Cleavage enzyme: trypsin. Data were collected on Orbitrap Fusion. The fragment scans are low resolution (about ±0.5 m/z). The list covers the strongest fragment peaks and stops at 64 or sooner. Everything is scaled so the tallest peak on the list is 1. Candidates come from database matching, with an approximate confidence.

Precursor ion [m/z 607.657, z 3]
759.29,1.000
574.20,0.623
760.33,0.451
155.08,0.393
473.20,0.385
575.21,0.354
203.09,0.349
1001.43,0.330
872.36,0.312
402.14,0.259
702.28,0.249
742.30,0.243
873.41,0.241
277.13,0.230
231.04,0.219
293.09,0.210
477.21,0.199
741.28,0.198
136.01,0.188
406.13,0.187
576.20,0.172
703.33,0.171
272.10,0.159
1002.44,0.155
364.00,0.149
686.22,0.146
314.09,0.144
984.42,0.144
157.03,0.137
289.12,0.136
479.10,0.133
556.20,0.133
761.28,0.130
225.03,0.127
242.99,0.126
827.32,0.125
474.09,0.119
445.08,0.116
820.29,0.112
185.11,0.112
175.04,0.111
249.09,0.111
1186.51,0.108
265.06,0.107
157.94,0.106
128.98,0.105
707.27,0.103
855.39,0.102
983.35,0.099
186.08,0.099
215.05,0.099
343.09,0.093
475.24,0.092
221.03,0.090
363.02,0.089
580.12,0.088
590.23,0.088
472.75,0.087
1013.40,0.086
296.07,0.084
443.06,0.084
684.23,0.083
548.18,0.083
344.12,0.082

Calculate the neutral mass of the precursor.
1819.949 Da, the result of (m/z minus 1.00728) times 3.

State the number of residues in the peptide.
Its length is 16 residues.

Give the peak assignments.
175.04,y1
289.12,y2
402.14,y3
473.20,y4
574.20,y5
702.28,y6
759.29,y7
872.36,y8
1001.43,y9
231.04,b2
707.27,b6
820.29,b7
157.03,y1-H2O
556.20,y5-H2O
684.23,y6-H2O
741.28,y7-H2O
742.30,y7-NH3
855.39,y8-NH3
984.42,y9-NH3
203.09,a2
136.01,imm Y
474.09,y4 isotope
760.33,y7 isotope
1002.44,y9 isotope

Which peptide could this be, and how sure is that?
VMLYEAIELGQTAINR
Match probability: 99%
Other candidates: nothing close

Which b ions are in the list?
b2, b6 and b7.

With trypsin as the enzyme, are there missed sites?
No, none.

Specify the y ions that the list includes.
y1, y2, y3, y4, y5, y6, y7, y8 and y9.